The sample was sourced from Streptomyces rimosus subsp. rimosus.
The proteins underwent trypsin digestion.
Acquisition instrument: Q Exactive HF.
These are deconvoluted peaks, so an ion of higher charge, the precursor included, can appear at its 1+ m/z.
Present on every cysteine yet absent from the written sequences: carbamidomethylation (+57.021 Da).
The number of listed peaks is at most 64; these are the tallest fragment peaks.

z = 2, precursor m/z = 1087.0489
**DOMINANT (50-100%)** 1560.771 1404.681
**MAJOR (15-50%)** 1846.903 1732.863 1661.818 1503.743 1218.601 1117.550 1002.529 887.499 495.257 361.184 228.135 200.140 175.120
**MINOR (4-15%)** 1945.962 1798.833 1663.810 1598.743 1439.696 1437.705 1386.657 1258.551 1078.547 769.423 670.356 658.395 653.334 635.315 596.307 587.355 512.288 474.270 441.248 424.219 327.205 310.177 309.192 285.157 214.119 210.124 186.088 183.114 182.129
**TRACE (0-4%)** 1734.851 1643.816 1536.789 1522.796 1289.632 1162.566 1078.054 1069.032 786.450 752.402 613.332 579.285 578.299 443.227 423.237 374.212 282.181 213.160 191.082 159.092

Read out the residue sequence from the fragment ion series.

A neutral mass of 2172.083 Da follows from the precursor at m/z 1087.0489 with charge 2+.

y ions in order from the C-terminus, measured from water plus a proton (19.018):
y1 175.120: +156.102 = R
y ion 361.184: +186.064 = possibly W, or A + D, or E + G
y ion 474.270: +113.086 = L/I
y ion 587.355: +113.085 = L/I
y ion 658.395: +71.040 = A
y ion 786.450: +128.055 = Q
y ion 887.499: +101.049 = T
y ion 1002.529: +115.030 = D
y ion 1117.550: +115.021 = D
y ion 1218.601: +101.051 = T
y ion 1404.681: +186.080 = W
y ion 1503.743: +99.062 = V
y ion 1560.771: +57.028 = G
y ion 1661.818: +101.047 = T
y ion 1732.863: +71.045 = A
y ion 1846.903: +114.040 = N
y ion 1945.962: +99.059 = V
From: last y ion; to: whole peptide (MH+); difference: 227.13 = possibly A + R, or L/I + N, or Q + V

b series, N-terminal residue first, counted from a proton (1.007):
b2 228.135: +227.128 = possibly A + R, or L/I + N, or Q + V
b3 327.205: +99.070 = V
b4 441.248: +114.043 = N
b5 512.288: +71.040 = A
b6 613.332: +101.044 = T
b7 670.356: +57.024 = G
b8 769.423: +99.067 = V

Reading, N- to C-terminus: (227.128 Da)VNATGVWTDDTQALL(186.064 Da)R (unresolved stretches are given as masses). L = Leu or Ile.

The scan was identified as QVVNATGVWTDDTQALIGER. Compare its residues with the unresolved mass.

227.128 Da is QV, whose residues add up to 227.127.
186.064 Da is GE, whose residues add up to 186.064.
Calculated mass 2172.081 Da; observed 2172.083 Da.

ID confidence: confident
Fragment assignments:
- immonium W, 159.09
- y1, 175.12
- NA internal, 186.09
- a2, 200.14
- b2-H2O, 210.12
- VN internal, 214.12
- b2, 228.14
- VNA internal, 285.16
- b3-H2O, 309.19
- b3-NH3, 310.18
- b3, 327.21
- y3, 361.18
- b4-H2O, 423.24
- b4-NH3, 424.22
- b4, 441.25
- y4, 474.27
- b5-NH3, 495.26
- b5, 512.29
- y5, 587.36
- b6-NH3, 596.31
- b6, 613.33
- b7-NH3, 653.33
- y6, 658.40
- b7, 670.36
- b8-NH3, 752.40
- b8, 769.42
- y7, 786.45
- y8, 887.50
- y9, 1002.53
- precursor-H2O++, 1078.05
- precursor-NH3++, 1078.55
- y10, 1117.55
- y11, 1218.60
- y12-H2O, 1386.66
- y12, 1404.68
- y13, 1503.74
- y14, 1560.77
- y15-H2O, 1643.82
- y15, 1661.82
- y16, 1732.86
- y17, 1846.90
- y18, 1945.96